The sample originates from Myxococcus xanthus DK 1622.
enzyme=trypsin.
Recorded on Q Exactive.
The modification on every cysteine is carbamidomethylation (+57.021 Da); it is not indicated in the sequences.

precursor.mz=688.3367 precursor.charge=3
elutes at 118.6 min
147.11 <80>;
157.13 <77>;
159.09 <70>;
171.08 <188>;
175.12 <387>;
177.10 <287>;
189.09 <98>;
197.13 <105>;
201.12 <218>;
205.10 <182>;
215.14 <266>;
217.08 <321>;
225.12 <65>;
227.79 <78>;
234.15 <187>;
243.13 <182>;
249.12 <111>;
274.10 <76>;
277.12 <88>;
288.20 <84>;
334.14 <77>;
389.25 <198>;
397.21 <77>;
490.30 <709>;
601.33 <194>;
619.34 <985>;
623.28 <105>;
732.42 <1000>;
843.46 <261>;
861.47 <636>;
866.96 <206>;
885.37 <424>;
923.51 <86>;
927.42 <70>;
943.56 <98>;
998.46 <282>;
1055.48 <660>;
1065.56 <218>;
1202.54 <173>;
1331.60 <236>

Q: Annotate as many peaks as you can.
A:
- y1, 175.12
- y2, 288.20
- y3, 389.25
- y4, 490.30
- y5, 619.34
- y6, 732.42
- y7, 861.47
- y9, 1065.56
- b6, 623.28
- b8, 885.37
- b9, 998.46
- b10, 1055.48
- b11, 1202.54
- b12, 1331.60
- y5-H2O, 601.33
- y7-H2O, 843.46
- internal GF-CO, 177.10
- internal TL-H2O, 197.13
- internal GF, 205.10
- internal TL, 215.14
- internal IE-H2O, 225.12
- internal IE, 243.13
- internal FE-CO, 249.12
- internal FE, 277.12
- internal GFE, 334.14

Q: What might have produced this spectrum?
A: GAIEDHFDIGFELETTLR (probable)